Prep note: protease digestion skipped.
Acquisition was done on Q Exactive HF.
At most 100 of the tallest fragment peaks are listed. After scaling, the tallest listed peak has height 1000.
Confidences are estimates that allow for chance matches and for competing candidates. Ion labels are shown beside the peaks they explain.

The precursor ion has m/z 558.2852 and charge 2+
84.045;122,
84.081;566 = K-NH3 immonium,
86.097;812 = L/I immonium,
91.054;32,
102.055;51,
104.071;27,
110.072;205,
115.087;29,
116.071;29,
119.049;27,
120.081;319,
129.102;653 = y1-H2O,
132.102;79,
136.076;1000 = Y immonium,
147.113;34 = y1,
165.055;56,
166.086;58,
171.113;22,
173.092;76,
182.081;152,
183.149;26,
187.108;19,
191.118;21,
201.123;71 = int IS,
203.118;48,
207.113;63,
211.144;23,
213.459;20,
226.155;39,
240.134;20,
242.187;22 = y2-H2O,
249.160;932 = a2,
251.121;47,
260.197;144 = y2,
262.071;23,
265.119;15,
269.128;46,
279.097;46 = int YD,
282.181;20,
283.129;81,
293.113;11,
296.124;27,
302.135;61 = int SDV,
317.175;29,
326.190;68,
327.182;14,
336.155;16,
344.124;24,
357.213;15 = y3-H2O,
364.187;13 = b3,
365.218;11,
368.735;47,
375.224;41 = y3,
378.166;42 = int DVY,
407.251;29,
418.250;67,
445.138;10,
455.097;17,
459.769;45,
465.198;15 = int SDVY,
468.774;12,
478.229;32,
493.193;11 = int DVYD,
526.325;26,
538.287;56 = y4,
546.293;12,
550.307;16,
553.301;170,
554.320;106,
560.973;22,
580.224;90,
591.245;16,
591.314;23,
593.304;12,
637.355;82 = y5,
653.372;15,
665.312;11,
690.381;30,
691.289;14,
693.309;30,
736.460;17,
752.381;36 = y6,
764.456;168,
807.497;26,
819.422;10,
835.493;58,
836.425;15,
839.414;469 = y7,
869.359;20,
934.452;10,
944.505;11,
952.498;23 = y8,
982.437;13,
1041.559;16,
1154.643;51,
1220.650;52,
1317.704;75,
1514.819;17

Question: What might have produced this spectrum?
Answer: YISDVYDIK, 99%

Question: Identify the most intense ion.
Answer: The peak at m/z 136.076 is Y immonium: the immonium ion of tyrosine.

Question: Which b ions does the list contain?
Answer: b3.

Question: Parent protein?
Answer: Ubiquitin carboxyl-terminal hydrolase 37 (USP37, Q86T82, Homo sapiens), residues 907 to 915.

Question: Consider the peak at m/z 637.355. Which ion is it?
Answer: m/z 637.355 represents y5, namely the last 5 residues (VYDIK), charge 1+.